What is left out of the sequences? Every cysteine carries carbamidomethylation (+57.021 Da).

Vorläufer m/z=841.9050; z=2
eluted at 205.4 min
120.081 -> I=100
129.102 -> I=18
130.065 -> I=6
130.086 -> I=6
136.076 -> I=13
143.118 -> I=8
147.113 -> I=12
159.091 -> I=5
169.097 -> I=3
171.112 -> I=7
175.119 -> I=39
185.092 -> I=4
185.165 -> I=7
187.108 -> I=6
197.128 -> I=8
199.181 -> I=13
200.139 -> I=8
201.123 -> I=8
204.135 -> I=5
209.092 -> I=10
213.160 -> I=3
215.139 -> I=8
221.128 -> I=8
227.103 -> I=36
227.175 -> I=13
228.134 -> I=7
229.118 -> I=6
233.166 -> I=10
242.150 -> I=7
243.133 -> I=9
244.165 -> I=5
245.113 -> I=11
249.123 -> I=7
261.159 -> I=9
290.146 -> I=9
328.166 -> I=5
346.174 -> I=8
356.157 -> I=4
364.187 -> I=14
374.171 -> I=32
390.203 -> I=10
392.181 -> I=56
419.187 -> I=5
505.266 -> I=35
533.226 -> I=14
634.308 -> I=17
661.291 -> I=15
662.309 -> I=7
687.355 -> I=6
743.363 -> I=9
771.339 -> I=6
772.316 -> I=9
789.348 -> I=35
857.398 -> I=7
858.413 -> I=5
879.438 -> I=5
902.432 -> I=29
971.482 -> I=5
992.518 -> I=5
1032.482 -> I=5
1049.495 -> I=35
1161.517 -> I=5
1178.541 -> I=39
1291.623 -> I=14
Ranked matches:
1. [+42.0106]-TTFLEFIQQNEDR: confident
Modified residues: acetylation on the N-terminus
Formula: C74H111N19O26
Matched intensity: 72%
Bond coverage: 11 of 12
Protein's organism: Taeniopygia guttata
Matched peaks:
120.081 -> I=100 = Imm-F
129.102 -> I=18 = ?
130.065 -> I=6 = ?
130.086 -> I=6 = ?
136.076 -> I=13 = ?
143.118 -> I=8 = ?
147.113 -> I=12 = ?
159.091 -> I=5 = ?
169.097 -> I=3 = ?
171.112 -> I=7 = ?
175.119 -> I=39 = y1
185.092 -> I=4 = ?
185.165 -> I=7 = ?
187.108 -> I=6 = ?
197.128 -> I=8 = ?
199.181 -> I=13 = ?
200.139 -> I=8 = ?
201.123 -> I=8 = ?
204.135 -> I=5 = ?
209.092 -> I=10 = ?
213.160 -> I=3 = ?
215.139 -> I=8 = int LE-CO
221.128 -> I=8 = int TF-CO
227.103 -> I=36 = b2-H2O
227.175 -> I=13 = ?
228.134 -> I=7 = ?
229.118 -> I=6 = ?
233.166 -> I=10 = int FL-CO
242.150 -> I=7 = int IQ
243.133 -> I=9 = int LE
244.165 -> I=5 = ?
245.113 -> I=11 = b2
249.123 -> I=7 = int TF
261.159 -> I=9 = int FL
290.146 -> I=9 = y2
328.166 -> I=5 = ?
346.174 -> I=8 = ?
356.157 -> I=4 = ?
364.187 -> I=14 = a3
374.171 -> I=32 = b3-H2O
390.203 -> I=10 = int FLE
392.181 -> I=56 = b3
419.187 -> I=5 = y3
505.266 -> I=35 = b4
533.226 -> I=14 = y4
634.308 -> I=17 = b5
661.291 -> I=15 = y5
662.309 -> I=7 = ?
687.355 -> I=6 = ?
743.363 -> I=9 = ?
771.339 -> I=6 = y6-H2O
772.316 -> I=9 = y6-NH3
789.348 -> I=35 = y6
857.398 -> I=7 = ?
858.413 -> I=5 = ?
879.438 -> I=5 = ?
902.432 -> I=29 = y7
971.482 -> I=5 = ?
992.518 -> I=5 = ?
1032.482 -> I=5 = y8-NH3
1049.495 -> I=35 = y8
1161.517 -> I=5 = y9-NH3
1178.541 -> I=39 = y9
1291.623 -> I=14 = y10

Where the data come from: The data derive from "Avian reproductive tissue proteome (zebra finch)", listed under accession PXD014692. Biological source: Taeniopygia guttata. Experimental condition: run type: fraction series; extract: RIPA buffer protein extract, SDS-PAGE in-gel tryptic digest. The peptides come from proteins digested with trypsin. Data were collected with HCD fragmentation on Q Exactive.